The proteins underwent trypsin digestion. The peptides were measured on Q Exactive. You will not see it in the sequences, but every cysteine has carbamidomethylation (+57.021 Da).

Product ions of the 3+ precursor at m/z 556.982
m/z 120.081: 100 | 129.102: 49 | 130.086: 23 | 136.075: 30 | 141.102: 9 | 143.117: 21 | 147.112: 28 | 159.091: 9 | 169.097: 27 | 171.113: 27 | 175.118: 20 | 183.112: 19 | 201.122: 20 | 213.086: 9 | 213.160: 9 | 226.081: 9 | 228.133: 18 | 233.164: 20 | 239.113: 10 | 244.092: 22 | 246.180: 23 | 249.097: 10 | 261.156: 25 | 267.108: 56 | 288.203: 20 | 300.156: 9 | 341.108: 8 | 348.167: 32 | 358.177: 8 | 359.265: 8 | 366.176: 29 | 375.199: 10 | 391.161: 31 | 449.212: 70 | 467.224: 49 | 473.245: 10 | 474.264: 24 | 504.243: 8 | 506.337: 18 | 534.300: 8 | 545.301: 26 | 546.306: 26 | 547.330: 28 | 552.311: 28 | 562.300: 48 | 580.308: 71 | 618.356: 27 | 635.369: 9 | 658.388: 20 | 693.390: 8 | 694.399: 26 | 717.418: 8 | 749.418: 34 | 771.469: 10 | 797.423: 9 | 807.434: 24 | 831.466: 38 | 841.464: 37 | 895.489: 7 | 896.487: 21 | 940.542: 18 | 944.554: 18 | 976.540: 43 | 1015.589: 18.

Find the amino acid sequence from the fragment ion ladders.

The uncharged mass of the precursor at m/z 556.982 (3+) is 1667.924 Da.

From a start of water plus a proton (19.018), the y ions read from the C-terminal end:
y1 147.112: +128.094 = K
y2 246.180: +99.068 = V
y3 359.265: +113.085 = L/I
y4 506.337: +147.072 = F
y5 635.369: +129.032 = E
y6 749.418: +114.049 = N
y 976.540: +227.122 = perhaps A + R, or L/I + N, or Q + V (order unknown)
Subtracting the last y ion from MH+: 692.39 = an unread stretch

Starting from a proton (1.007), the b series reads from the N-terminus:
b2 267.108: +266.101 = perhaps E + H (order unknown)
b3 366.176: +99.068 = V
b4 467.224: +101.048 = T
b5 580.308: +113.084 = L/I
b6 693.390: +113.082 = L/I
b 807.434: +114.044 = a mass that would fit N, or G + G

Between the cleavages of b 807.434 and y 749.418, by the precursor mass: 113.09 = L/I

Result: (266.101 Da)VTLL(114.044 Da)LNEFLVK, incomplete where a mass is shown. L = Leu or Ile.

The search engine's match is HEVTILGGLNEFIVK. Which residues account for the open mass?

266.101 = HE (calculated 266.102)
114.044 = GG (calculated 114.043)
Calculated mass 1667.925 Da; observed 1667.924 Da.

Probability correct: 99%
Assignments:
120.08 → imm(F)
129.10 → y1-H2O
130.09 → y1-NH3
143.12 → int. LG-CO
147.11 → y1
171.11 → int. LG
183.11 → int. VT-H2O
201.12 → int. VT
213.16 → int. IV
226.08 → int. NE-H2O
228.13 → int. LN
239.11 → a2
244.09 → int. NE
246.18 → y2
249.10 → b2-H2O
267.11 → b2
348.17 → b3-H2O
359.27 → y3
366.18 → b3
391.16 → int. NEF
449.21 → b4-H2O
467.22 → b4
504.24 → int. LNEF
506.34 → y4
552.31 → a5
562.30 → b5-H2O
580.31 → b5
635.37 → y5
693.39 → b6
749.42 → y6
807.43 → b8
976.54 → y9